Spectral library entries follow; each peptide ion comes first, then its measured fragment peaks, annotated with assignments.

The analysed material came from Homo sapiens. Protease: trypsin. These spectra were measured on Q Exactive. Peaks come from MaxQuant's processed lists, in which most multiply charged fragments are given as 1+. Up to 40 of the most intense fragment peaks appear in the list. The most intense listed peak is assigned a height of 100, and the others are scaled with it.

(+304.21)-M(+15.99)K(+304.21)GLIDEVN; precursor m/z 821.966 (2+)
- 133.061: 6.47 (y1)
- 143.101: 7.89
- 143.110: 5.15
- 145.101: 5.35
- 145.110: 10.00
- 201.184: 28.49
- 219.195: 24.26
- 305.213: 5.62 (cleaved tag)
- 388.249: 5.47
- 452.248: 6.45 (b1)
- 576.200: 5.33
- 877.578: 5.79 (b3-CH4SO)
- 914.560: 5.26
- 941.578: 4.96 (b3)
- 990.664: 13.96 (b4-CH4SO)
- 1021.499: 10.58
- 1026.667: 9.72 (a4)
- 1054.662: 19.48 (b4)
- 1103.748: 13.98 (b5-CH4SO)
- 1120.567: 5.83
- 1167.743: 19.24 (b5)
- 1218.771: 56.49 (b6-CH4SO)
- 1274.707: 12.39
- 1274.744: 6.49
- 1275.728: 7.18
- 1282.769: 63.82 (b6)
- 1319.825: 8.26
- 1338.741: 5.11
- 1339.730: 5.74
- 1347.813: 63.43 (b7-CH4SO)
- 1383.822: 8.52 (a7)
- 1411.812: 82.76 (b7)
- 1418.892: 6.35
- 1446.880: 27.32 (b8-CH4SO)
- 1482.886: 8.94 (a8)
- 1510.879: 29.96 (b8)
- 1561.910: 47.80
- 1578.935: 81.74
- 1625.908: 39.16
- 1642.939: 100.00 (prec)
Certainty: 0.99

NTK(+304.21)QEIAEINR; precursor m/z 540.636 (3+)
- 101.072: 22.91 (Q immonium)
- 110.072: 51.14
- 133.087: 38.59
- 136.076: 19.81
- 145.101: 24.88
- 147.109: 26.17
- 153.110: 21.65
- 163.101: 18.86
- 165.092: 27.25
- 175.120: 55.43 (y1)
- 181.113: 37.34
- 188.104: 22.26 (a2)
- 197.129: 21.65
- 201.184: 45.06
- 204.041: 35.08
- 210.113: 56.01
- 211.097: 41.06
- 216.099: 19.12 (b2)
- 219.195: 38.95
- 221.640: 20.93
- 228.124: 53.77
- 302.136: 20.15
- 305.212: 54.08 (cleaved tag)
- 337.252: 30.84
- 388.287: 19.31
- 402.248: 23.76 (y3)
- 425.149: 19.06
- 457.174: 28.84
- 488.287: 19.99
- 531.290: 27.12 (y4)
- 542.307: 38.74
- 602.328: 100.00 (y5)
- 630.386: 21.87 (b3-H2O)
- 715.412: 86.43 (y6)
- 745.385: 25.83
- 844.456: 48.05 (y7)
- 953.510: 25.34
- 972.512: 38.12 (y8)
- 1079.646: 35.93
- 1081.244: 42.95
Certainty: 0.99